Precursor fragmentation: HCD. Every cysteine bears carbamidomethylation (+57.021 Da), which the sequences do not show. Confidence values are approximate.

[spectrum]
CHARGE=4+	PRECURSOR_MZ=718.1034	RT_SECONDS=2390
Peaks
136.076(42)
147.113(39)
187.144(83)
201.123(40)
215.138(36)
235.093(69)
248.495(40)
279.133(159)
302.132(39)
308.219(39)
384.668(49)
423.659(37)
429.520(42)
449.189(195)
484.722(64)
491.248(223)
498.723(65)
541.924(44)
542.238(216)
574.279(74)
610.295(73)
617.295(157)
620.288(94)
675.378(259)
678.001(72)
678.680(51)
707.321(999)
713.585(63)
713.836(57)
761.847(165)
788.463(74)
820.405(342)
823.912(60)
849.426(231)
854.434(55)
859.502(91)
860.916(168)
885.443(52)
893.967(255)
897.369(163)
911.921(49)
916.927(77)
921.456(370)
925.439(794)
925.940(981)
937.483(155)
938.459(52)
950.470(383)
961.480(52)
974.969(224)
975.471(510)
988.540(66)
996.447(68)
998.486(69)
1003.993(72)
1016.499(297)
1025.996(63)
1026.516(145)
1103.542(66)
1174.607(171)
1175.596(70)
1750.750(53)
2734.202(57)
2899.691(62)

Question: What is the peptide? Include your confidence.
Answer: DTHREEEVSPARDVVEVTISESQEK
Chance of being right: 99%

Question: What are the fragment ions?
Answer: 707.321 = y6, 925.940 = b16(2+) M+1, 925.439 = b16(2+), 975.471 = b17(2+) M+1, 921.456 = y8, 820.405 = y7, 1016.499 = b18-H2O(2+), 893.967 = y16(2+), 974.969 = b17(2+), 491.248 = y4, 542.238 = b9(2+), 449.189 = b7(2+), 860.916 = b15(2+), 761.847 = b13(2+), 897.369 = b7, 617.295 = b16(3+), 937.483 = y17(2+), 620.288 = y5, 187.144 = internal-TI-CO, 916.927 = b16-NH3(2+), 574.279 = b15(3+), 996.447 = b8, 498.723 = b8(2+), 713.836 = prec-NH3(4+), 885.443 = y16-NH3(2+), 384.668 = b6(2+), 201.123 = internal-VT, 302.132 = y5-NH3(2+), 147.113 = y1, 215.138 = internal-TI

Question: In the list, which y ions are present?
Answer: y1, y4, y5, y6, y7, y8, y16 and y17.

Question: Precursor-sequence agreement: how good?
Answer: The error is +3.7 ppm, given a calculated m/z of 718.1007.

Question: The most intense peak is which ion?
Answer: At m/z 707.321: y6, corresponding to the last 6 residues (SESQEK), charge 1+.